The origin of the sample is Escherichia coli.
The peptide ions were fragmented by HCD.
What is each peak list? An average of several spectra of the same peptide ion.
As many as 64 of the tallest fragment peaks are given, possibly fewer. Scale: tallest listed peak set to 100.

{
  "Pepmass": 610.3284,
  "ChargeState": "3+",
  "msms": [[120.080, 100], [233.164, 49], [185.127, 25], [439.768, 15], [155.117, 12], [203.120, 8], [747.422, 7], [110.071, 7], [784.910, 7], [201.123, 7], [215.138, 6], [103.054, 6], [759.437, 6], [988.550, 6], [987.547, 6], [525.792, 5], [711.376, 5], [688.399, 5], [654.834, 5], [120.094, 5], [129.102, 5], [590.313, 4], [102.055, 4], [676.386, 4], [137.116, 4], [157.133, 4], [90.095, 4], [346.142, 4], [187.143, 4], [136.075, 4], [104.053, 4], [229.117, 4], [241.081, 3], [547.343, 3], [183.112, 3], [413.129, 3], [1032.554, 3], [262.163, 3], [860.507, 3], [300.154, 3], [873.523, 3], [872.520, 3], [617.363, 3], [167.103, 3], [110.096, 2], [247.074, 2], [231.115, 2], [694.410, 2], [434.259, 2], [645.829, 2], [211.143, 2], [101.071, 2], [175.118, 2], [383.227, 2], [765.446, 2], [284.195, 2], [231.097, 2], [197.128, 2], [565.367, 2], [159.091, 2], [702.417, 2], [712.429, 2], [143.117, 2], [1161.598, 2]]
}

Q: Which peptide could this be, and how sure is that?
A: FIFLEEGDIAEITR(+10.01)R(+10.01)
Posterior probability: 0.99

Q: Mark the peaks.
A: imm. E (102.055) | imm. F (120.080) | y1+ (185.127) | internal IT-CO (187.143) | internal IT-H2O (197.128) | internal DI-CO (201.123) | internal IT (215.138) | internal DI (229.117) | a2+ (233.164) | internal DIA (300.154) | y6++ (383.227) | y7++ (439.768) | y9++ (525.792) | y4+ (565.367) | y10++ (590.313) | y11-H2O++ (645.829) | y11++ (654.834) | y5+ (694.410) | y12++ (711.376) | y6+ (765.446) | y13++ (784.910) | y10-H2O+ (1161.598)

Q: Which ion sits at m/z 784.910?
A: You are looking at y13++ at m/z 784.910, which corresponds to the last 13 residues (FLEEGDIAEITRR), charge 2+.

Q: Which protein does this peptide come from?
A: Glutamine--fructose-6-phosphate aminotransferase [isomerizing] (glmS, P17169), residues 204 to 218.